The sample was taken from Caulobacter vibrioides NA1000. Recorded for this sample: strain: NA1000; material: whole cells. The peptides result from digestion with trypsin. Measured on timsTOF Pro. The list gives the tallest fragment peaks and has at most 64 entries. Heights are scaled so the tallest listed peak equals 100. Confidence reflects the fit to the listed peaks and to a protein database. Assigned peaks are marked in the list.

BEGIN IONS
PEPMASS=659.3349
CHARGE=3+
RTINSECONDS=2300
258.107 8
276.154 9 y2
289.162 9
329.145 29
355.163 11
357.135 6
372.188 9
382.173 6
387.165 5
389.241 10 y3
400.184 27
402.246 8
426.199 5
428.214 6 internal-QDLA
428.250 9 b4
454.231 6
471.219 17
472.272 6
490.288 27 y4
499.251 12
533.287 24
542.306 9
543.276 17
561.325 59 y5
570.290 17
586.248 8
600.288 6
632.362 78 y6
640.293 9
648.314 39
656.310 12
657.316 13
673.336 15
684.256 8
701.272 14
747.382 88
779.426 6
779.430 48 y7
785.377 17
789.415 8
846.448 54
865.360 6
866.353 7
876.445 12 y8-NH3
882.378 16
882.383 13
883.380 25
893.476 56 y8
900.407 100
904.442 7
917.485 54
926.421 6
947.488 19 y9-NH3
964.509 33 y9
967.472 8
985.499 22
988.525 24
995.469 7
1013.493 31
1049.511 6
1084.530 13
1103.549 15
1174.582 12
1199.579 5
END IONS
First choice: AKLDNNQDLANFAATLEK
ID confidence: probable, 90%
Modified residues: none
Elemental formula: C85H138N24O30
Precursor mass error: -9.2 ppm
Explained intensity: 29%
Backbone bonds with an ion: 9 of 17
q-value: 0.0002
Measured neutral mass: 1974.983 Da
Probable second peptide in the scan: AAADAAVVDMLGGR/2 at m/z 658.83, with y3 289.162, b4 329.145, b5 400.184, y4 402.246, b6 471.219, y5 533.287, b7 570.290, y6 648.314, y7 747.382, y8 846.448, y9 917.485, y10 988.525, y11 1103.549, y12 1174.582